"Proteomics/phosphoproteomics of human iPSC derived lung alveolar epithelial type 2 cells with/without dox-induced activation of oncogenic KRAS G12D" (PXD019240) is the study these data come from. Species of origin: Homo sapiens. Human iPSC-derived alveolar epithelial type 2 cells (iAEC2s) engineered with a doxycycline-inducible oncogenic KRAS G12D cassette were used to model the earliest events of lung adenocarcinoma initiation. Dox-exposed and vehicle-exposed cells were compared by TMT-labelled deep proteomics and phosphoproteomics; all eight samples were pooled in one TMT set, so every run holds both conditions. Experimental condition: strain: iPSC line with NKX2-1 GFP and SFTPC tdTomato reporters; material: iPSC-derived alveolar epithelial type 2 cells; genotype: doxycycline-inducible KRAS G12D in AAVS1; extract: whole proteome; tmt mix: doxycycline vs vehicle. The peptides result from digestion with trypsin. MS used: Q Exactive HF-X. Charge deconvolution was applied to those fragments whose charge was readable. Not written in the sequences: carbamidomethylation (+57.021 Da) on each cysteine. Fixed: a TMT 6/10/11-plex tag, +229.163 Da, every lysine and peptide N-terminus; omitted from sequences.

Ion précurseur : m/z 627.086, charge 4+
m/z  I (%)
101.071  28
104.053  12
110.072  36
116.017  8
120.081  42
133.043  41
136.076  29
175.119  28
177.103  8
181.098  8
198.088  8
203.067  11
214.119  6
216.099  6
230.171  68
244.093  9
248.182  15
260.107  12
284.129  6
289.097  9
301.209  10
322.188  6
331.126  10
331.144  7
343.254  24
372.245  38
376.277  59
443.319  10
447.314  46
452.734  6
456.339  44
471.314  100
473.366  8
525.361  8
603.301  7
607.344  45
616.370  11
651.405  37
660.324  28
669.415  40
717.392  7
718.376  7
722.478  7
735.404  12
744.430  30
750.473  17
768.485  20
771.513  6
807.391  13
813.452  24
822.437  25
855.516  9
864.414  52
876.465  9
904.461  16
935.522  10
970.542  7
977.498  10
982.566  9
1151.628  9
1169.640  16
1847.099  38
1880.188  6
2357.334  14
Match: AAVPTVSDQAAAMQLSQCAK - 99%
Modified residues: only the fixed ones | Chemical formula: C100[13C]8H183N27[15N]2O34S2 | Share of listed intensity explained: 57% | Bonds covered: 14 of 19 | Protein match: Talin-2 (TLN2, Q9Y4G6) | Taxon: Homo sapiens | Observed mass: 2504.315 Da | Residues the ladder does not order: P4-T5, Q9-A10, A11-Q14
Peaks accounted for: 471.31 b3 | 230.17 whole tag | 376.28 y1 | 447.31 y2 | 607.34 y3 | 133.04 immonium C(cam) | 669.42 b5 | 372.25 b2 | 651.41 b5-H2O | 101.07 immonium Q | 822.44 y5 | 768.49 b6 | 750.47 b6-H2O | 1169.64 b10 | 260.11 internal MQ | 104.05 immonium M | 735.40 y4 | 203.07 internal SD | 935.52 y6 | 443.32 a3 | 301.21 b1 | 331.13 internal SDQ | 855.52 b7 | 289.10 internal QC | 1151.63 b10-H2O | 244.09 internal DQ | 198.09 internal SQ-H2O | 331.14 internal AMQ | 717.39 y4-H2O | 718.38 y4-NH3 | 970.54 b8 | 216.10 internal SQ | 214.12 internal AAA